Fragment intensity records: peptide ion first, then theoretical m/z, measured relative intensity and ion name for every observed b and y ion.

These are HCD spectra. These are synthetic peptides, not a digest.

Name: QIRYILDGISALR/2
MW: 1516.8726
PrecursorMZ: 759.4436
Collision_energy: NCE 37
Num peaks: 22
175.119 56 y_1
242.150 5 b_2
288.203 3 y_2
359.240 5 y_3
398.251 12 b_3
446.272 5 y_4
561.314 4 b_4
616.378 100 y_6
638.872 5 y_11^2+
674.398 4 b_5
695.414 4 y_12^2+
731.405 21 y_7
787.482 8 b_6
844.489 27 y_8
902.509 57 b_7
957.573 20 y_9
959.531 25 b_8
1072.615 6 b_9
1120.636 26 y_10
1159.647 4 b_10
1230.684 9 b_11
1343.768 4 b_12

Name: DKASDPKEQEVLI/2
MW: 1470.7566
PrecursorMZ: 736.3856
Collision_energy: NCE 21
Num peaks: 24
132.102 1 y_1
244.129 6 b_2
245.186 13 y_2
315.166 4 b_3
344.254 1 y_3
402.198 4 b_4
473.297 1 y_4
500.241 1 b_9^2+
517.225 31 b_5
564.762 4 b_10^2+
601.356 1 y_5
614.296 49 b_11^2+
670.838 100 b_12^2+
678.872 5 y_12^2+
742.373 2 b_7
871.416 1 b_8
955.546 19 y_8
999.474 1 b_9
1070.573 1 y_9
1128.517 3 b_10
1157.605 2 y_10
1227.585 9 b_11
1228.642 6 y_11
1340.669 1 b_12

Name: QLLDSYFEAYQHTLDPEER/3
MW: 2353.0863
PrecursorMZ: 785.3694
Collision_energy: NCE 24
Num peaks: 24
175.119 7 y_1
242.150 45 b_2
304.162 15 y_2
355.234 22 b_3
433.204 3 y_3
470.261 7 b_4
498.741 14 y_8^2+
530.257 100 y_4
644.302 13 y_10^2+
645.284 19 y_5
679.820 27 y_11^2+
744.342 39 y_12^2+
758.368 22 y_6
817.876 80 y_13^2+
859.416 19 y_7
899.408 48 y_14^2+
942.924 57 y_15^2+
996.467 18 b_8
996.474 18 y_8
1000.437 81 y_16^2+
1056.979 76 y_17^2+
1113.521 7 y_18^2+
1124.533 5 y_9
1287.596 4 y_10

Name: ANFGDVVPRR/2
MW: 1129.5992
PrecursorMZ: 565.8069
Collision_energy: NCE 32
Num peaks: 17
175.119 66 y_1
186.087 61 b_2
313.708 100 y_5^2+
333.156 5 b_3
371.222 5 y_6^2+
390.177 3 b_4
428.273 37 y_3
473.267 58 y_8^2+
505.204 15 b_5
527.341 13 y_4
530.288 30 y_9^2+
604.273 4 b_6
626.410 22 y_5
741.437 12 y_6
798.458 29 y_7
945.526 14 y_8
956.495 22 b_9